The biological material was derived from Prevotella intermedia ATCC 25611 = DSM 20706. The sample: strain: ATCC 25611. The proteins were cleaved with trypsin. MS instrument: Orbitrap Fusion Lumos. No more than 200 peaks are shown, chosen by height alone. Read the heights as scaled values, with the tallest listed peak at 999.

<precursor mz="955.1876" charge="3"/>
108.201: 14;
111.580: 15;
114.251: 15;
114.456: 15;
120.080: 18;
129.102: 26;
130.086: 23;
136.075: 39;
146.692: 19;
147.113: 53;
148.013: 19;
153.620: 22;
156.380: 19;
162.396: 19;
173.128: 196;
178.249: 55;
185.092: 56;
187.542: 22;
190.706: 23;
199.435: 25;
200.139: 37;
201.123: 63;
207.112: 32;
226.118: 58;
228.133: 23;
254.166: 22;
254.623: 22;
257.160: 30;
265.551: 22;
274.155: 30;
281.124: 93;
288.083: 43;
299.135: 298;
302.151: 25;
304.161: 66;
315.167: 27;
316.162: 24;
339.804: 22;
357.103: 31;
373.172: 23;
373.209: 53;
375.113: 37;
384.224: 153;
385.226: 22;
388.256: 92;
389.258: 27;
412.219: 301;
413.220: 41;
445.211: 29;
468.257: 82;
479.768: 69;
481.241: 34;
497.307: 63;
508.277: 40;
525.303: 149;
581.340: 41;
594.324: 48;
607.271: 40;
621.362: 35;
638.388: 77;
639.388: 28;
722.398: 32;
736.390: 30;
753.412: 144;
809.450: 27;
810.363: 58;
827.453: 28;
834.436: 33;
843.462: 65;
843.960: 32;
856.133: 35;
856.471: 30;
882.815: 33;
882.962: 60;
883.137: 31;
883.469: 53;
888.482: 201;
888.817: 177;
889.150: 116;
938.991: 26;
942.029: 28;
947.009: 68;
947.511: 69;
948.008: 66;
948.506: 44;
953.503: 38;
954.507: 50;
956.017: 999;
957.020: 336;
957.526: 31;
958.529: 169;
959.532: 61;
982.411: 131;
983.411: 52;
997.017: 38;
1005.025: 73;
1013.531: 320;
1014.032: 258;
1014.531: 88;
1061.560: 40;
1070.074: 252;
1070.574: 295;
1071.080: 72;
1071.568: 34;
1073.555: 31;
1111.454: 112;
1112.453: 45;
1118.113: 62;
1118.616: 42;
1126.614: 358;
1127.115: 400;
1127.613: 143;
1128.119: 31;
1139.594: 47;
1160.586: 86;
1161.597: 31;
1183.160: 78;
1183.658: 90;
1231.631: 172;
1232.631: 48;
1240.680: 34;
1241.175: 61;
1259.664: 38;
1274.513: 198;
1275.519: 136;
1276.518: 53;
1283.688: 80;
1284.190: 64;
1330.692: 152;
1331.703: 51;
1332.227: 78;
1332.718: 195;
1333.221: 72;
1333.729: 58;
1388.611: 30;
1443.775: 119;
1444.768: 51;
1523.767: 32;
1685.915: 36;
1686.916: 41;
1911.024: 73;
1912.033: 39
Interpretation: SIPSNILLDPQGK(+57.02)IVASDLRGEDLQK (favoured)
Precursor neutral mass: 2862.541 Da
Explained peaks:
y1-H2O: 129.102
y1-NH3: 130.086
y1: 147.113
a2: 173.128
int(PS): 185.092
int(NI-CO): 200.139
b2: 201.123
int(PQ): 226.118
int(NI): 228.133
y2-H2O: 257.160
int(PSN-H2O): 281.124
int(PSN): 299.135
int(SNI): 315.167
int(VASD): 373.172
y3: 388.256
y3+i: 389.258
int(IPSN): 412.219
int(IPSN)+i: 413.220
int(PQGK(+57.02)): 468.257
y8^2: 479.768
b5-H2O: 481.241
int(PSNIL): 525.303
int(PQGK(+57.02)I): 581.340
b6-H2O: 594.324
int(PSNILL): 638.388
int(PSNILL)+i: 639.388
y13^2: 722.398
y15^2: 843.462
y15^2+i: 843.960
y23^3: 856.133
y23^3+i: 856.471
y24^3: 888.482
y24^3+i: 888.817
y24^3+2i: 889.150
y17-H2O^2: 947.009
y17-H2O^2+i: 947.511
y17-H2O^2+2i: 948.008
y17-H2O^2+3i: 948.506
y8: 958.529
y8+i: 959.532
y18-NH3^2: 1005.025
y18^2: 1013.531
y18^2+i: 1014.032
y18^2+2i: 1014.531
y19-NH3^2: 1061.560
y19^2: 1070.074
y19^2+i: 1070.574
y19^2+2i: 1071.080
y9: 1073.555
y20^2: 1126.614
y20^2+i: 1127.115
y20^2+2i: 1127.613
y20^2+3i: 1128.119
y10: 1160.586
y10+i: 1161.597
y21^2: 1183.160
y21^2+i: 1183.658
y11: 1231.631
y11+i: 1232.631
y23^2: 1283.688
y23^2+i: 1284.190
y12: 1330.692
y12+i: 1331.703
y24^2: 1332.227
y24^2+i: 1332.718
y24^2+2i: 1333.221
y24^2+3i: 1333.729
y13: 1443.775
y13+i: 1444.768
y15: 1685.915
y15+i: 1686.916
y17: 1911.024
y17+i: 1912.033